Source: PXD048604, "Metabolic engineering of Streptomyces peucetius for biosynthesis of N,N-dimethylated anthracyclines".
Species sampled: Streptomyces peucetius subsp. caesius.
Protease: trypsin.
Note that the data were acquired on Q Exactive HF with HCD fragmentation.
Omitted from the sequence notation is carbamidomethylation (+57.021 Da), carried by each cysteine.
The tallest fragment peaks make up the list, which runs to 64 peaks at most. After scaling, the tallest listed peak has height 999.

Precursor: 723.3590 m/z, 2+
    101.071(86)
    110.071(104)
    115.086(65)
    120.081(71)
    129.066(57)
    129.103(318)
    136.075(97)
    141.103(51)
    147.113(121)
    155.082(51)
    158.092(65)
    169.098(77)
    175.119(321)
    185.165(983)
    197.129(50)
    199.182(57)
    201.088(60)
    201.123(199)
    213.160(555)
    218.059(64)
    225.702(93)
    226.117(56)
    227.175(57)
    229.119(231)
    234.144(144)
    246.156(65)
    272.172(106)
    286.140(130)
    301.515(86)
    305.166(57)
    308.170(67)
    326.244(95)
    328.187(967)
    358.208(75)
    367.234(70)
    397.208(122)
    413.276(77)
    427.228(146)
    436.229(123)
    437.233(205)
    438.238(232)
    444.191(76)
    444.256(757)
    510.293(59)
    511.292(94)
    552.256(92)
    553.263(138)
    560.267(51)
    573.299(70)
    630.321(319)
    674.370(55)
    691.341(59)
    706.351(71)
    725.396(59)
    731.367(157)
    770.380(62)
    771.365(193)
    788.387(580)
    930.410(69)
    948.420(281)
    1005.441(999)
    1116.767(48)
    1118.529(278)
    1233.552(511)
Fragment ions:
175.119 → y(1)
246.156 → y(2)
444.256 → y(4)
573.299 → y(5)
630.321 → y(6)
731.367 → y(7)
788.387 → y(8)
948.420 → y(9)
1005.441 → y(10)
1118.529 → y(11)
1233.552 → y(12)
213.160 → b(2)
328.187 → b(3)
158.092 → y(1)-NH3
427.228 → y(4)-NH3
770.380 → y(8)-H2O
771.365 → y(8)-NH3
930.410 → y(9)-H2O
185.165 → a(2)
201.123 → internal ID-CO
218.059 → internal GC
229.119 → internal ID
286.140 → internal DLG
Proposed peptide: VIDLGCGTGEPTAR, 99%
Mods: only the fixed ones
Precursor error: +3.7 ppm
Explained intensity: 68%
Cleavages seen: 11 of 13
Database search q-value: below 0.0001
Measured neutral mass: 1444.703 Da